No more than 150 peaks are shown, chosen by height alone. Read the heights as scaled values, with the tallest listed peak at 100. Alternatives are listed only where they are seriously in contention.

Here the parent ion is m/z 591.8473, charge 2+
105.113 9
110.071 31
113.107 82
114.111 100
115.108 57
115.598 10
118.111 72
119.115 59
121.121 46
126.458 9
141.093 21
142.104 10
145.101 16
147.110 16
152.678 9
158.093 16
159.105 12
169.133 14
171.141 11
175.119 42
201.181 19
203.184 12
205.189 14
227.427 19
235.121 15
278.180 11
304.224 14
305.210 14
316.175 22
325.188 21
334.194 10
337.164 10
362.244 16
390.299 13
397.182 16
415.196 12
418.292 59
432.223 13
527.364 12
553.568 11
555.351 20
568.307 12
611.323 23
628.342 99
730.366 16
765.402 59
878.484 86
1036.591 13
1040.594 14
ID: (+304.21)-IHPVQER - fair, 75% / (+304.21)-LHPVQER - speculative, 5%
These differ only by I and L, which have the same mass.
Observed mass: 1181.680 Da
Fragment assignments (top candidate): 114.111 tag reporter, 628.342 y(5), 113.107 tag reporter, 118.111 tag reporter, 418.292 b(1), 765.402 y(6), 119.115 tag reporter, 115.108 tag reporter, 121.121 tag reporter, 175.119 y(1), 110.071 immonium H, 611.323 y(5)-NH3, 325.188 int(PVQ), 555.351 b(2), 158.093 y(1)-NH3, 235.121 int(HP), 390.299 a(1), 432.223 y(3), 527.364 a(2), 415.196 y(3)-NH3

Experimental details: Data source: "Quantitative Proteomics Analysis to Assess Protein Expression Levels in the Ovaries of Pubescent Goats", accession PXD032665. The origin of the sample is Capra hircus. Sample details: strain: Anhui white goat; material: ovary; itraq mix: prepubertal and pubertal ovaries. Enzyme: trypsin. The experiment used Q Exactive HF as its mass spectrometer.